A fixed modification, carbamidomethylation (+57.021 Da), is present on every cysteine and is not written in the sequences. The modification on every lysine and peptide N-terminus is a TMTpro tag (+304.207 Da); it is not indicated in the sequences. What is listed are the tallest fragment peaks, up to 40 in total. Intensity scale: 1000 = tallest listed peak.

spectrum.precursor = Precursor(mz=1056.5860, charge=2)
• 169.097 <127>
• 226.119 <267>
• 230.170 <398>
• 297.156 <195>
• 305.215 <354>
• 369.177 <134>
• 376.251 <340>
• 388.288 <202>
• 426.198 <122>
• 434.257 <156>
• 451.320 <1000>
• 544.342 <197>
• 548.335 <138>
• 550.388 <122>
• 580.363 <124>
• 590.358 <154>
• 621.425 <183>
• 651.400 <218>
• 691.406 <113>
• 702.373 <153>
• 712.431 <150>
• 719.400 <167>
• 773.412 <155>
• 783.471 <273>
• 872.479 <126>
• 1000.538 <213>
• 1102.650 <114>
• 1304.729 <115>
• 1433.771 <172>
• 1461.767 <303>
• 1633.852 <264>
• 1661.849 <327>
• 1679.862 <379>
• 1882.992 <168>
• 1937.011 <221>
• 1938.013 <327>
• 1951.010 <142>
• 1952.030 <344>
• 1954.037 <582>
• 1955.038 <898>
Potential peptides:
1. EREAVQLMAEAEK, confident
Modifications: only the fixed ones | Formula: C78[13C]14H156N20[15N]4O29S | Cleavages seen: 6 of 12 | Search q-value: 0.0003 | Species: Rattus norvegicus
Annotation:
- 451.320: y1
- 580.363: y2
- 651.400: y3
- 434.257: b1
- 590.358: b2
- 719.400: b3
- 1461.767: b10
- 1661.849: b12
- 1304.729: y9-H2O
- 702.373: b3-NH3
- 773.412: b4-NH3
- 872.479: b5-NH3
- 1000.538: b6-NH3
- 691.406: a3
- 1433.771: a10
- 1633.852: a12
- 305.215: cleaved tag

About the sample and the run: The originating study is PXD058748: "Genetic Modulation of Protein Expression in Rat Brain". The material is from Rattus norvegicus. Sample details: material: whole brain. Peptides were produced with trypsin as the protease. Run on Orbitrap Fusion, fragmented with HCD.